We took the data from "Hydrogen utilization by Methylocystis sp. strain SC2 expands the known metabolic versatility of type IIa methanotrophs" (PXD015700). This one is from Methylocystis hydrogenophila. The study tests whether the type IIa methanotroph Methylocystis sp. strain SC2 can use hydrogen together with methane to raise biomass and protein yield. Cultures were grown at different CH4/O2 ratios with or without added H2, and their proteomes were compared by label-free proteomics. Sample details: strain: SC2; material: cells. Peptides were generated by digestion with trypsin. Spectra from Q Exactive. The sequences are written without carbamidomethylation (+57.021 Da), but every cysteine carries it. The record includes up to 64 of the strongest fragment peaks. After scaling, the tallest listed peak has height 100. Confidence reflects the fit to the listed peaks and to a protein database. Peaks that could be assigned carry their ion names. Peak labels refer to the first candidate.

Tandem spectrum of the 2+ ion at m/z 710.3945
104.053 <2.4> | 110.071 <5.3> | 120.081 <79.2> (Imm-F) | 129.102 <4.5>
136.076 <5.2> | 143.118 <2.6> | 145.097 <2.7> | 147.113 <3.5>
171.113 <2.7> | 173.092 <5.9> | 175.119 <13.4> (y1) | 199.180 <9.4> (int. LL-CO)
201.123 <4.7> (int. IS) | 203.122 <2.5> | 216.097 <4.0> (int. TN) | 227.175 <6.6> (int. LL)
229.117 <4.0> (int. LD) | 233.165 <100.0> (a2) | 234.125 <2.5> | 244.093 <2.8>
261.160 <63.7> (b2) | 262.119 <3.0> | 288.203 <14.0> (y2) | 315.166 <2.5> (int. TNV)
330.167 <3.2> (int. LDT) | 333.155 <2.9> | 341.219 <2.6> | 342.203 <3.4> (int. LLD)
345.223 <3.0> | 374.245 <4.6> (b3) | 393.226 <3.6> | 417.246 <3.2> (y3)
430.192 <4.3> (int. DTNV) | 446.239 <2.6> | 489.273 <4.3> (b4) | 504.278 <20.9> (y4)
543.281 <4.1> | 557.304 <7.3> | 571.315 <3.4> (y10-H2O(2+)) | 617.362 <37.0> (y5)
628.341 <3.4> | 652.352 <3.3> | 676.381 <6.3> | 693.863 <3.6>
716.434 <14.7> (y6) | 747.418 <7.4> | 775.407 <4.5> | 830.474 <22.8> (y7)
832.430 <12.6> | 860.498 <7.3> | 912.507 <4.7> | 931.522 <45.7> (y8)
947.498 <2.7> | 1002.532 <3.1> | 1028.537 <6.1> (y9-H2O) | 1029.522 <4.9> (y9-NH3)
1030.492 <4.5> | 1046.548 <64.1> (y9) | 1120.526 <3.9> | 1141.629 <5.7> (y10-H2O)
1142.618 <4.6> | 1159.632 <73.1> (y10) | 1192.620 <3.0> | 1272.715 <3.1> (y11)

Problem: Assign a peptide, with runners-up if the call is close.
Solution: FLLDTNVISELR
Posterior probability: 99%
Likely co-fragmented peptide: MVGEVISGAADVAVGFAPDVAR, charge 3, m/z 711.03; its peaks: 345.223 (y3); 557.304 (y5); 628.341 (y6); 775.407 (y7); 832.430 (y8); 1002.532 (y10); 1030.492 (b11)